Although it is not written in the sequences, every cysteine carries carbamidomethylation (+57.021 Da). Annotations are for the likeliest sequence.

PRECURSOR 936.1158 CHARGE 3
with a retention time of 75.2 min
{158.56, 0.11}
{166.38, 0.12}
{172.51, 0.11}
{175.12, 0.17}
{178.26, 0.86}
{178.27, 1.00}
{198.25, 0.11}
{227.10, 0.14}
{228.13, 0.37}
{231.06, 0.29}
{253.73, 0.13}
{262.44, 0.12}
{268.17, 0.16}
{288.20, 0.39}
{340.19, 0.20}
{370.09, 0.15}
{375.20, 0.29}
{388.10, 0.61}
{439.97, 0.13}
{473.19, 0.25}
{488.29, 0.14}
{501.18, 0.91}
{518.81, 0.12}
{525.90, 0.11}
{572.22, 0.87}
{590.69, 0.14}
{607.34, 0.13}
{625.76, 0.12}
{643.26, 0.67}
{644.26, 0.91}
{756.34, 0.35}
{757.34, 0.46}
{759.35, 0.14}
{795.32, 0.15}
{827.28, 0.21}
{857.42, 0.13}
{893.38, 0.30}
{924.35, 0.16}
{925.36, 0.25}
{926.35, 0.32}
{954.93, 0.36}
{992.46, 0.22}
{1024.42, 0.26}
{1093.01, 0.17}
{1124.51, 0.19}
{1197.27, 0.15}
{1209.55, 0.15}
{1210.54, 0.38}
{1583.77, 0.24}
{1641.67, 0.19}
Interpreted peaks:
- 175.12: y1
- 1641.67: y15
- 954.93: y18²⁺
- 1124.51: y21²⁺
- 228.13: b2
- 375.20: b3
- 488.29: b4
Candidate sequences:
* LNFLAPELPAVAEFSTSETM[Oxidation]GHSADR, 0.90
Monoisotopic mass: 2805.3280 Da
Mass error: -0.9 ppm
Intensity explained: 12%
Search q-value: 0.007
From protein: Trifunctional enzyme subunit beta, mitochondrial (HADHB, A0A2I3MBU6)
Protein positions: 205-230
Observed mass: 2805.326 Da

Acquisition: The protease used was trypsin. The fragmentation method was HCD, and the measurements were made on Orbitrap Fusion Lumos.